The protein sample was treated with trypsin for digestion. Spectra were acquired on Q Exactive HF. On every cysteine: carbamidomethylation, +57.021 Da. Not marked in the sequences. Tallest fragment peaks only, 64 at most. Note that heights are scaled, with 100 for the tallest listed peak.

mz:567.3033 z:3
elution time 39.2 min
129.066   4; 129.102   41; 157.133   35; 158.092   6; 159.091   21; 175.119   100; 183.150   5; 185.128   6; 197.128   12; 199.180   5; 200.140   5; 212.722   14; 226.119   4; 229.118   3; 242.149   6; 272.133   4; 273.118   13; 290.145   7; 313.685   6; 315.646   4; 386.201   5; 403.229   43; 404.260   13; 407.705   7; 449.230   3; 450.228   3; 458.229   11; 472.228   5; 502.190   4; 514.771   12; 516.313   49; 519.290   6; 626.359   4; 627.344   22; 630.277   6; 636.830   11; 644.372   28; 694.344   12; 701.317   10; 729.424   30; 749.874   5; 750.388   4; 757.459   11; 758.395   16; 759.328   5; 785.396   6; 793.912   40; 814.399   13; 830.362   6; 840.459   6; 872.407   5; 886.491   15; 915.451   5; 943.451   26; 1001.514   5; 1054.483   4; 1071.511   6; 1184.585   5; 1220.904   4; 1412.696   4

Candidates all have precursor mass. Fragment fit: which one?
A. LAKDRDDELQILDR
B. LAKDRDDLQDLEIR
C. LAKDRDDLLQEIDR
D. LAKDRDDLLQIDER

LAKDRDDELQILDR, option A. Matches (b and y ions) = 18 for A, 11 for B, 12 for C and 10 for D.

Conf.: 99%
Labelled peaks: a2 (157.133); y1-NH3 (158.092); y1 (175.119); b2 (185.128); int AK (200.140); int LD (229.118); int LQ (242.149); y2-H2O (272.133); y2-NH3 (273.118); y2 (290.145); y5-H2O++ (313.685); y3-NH3 (386.201); y3 (403.229); b7++ (407.705); b8++ (472.228); int DRDD (502.190); y4 (516.313); y5-H2O (626.359); y5-NH3 (627.344); y10++ (636.830); y5 (644.372); y11++ (694.344); y12-NH3++ (749.874); y6 (757.459); y12++ (758.395); y13-NH3++ (785.396); y13++ (793.912); b7 (814.399); y7 (886.491); a8 (915.451); b8 (943.451); y8 (1001.514); b10 (1184.585)